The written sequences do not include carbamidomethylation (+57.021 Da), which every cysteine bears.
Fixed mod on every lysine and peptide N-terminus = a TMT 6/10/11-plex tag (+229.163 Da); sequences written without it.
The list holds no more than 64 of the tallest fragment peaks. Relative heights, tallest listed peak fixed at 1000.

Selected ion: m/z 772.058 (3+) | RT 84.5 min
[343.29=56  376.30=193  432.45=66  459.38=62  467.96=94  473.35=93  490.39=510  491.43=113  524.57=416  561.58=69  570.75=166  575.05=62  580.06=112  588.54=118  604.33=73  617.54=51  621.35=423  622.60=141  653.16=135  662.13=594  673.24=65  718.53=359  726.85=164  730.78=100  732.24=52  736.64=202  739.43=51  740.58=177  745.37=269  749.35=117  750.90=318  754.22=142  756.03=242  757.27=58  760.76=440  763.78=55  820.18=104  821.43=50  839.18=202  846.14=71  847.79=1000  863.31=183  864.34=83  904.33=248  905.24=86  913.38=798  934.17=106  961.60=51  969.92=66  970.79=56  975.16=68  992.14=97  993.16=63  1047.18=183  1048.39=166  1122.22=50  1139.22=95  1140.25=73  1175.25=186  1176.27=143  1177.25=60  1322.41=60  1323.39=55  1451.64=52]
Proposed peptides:
1) ISENM(+15.99)NLQFENQMNK (99%)
PTMs: oxidation on M5
Matched intensity: 53%
Bond coverage: 12 of 14
From protein: Cell division cycle and apoptosis regulator protein 1 (CCAR1, Q8IX12)
Neutral mass: 2313.152 Da
Annotated peaks: {"343.29": "b1", "376.30": "y1", "432.45": "y5^2", "467.96": "b6^2", "473.35": "y2-NH3", "490.39": "y2", "491.43": "y2 iso1", "524.57": "b7^2", "570.75": "y7^2", "588.54": "b8^2", "604.33": "y3-NH3", "621.35": "y3", "662.13": "b9^2", "673.24": "b4", "726.85": "b10^2", "732.24": "y4-NH3", "749.35": "y4", "820.18": "b5", "847.79": "b12^2", "863.31": "y5", "864.34": "y5 iso1", "913.38": "b13^2", "969.92": "b14^2", "1322.41": "b9", "1323.39": "b9 iso1", "1451.64": "b10"}

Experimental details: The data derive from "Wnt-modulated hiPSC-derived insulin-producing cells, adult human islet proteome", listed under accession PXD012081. The sample was taken from Homo sapiens. Sample conditions: run type: fraction series; material: hiPSC-derived pancreatic endocrine cells and adult pancreatic islets (mixed in TMT pool); extract: basic pH reversed-phase peptide fraction. Proteins were subjected to digestion with trypsin. Instrument: Orbitrap Fusion; fragmentation: CID. MS2 resolution: low (0.5 m/z tolerance).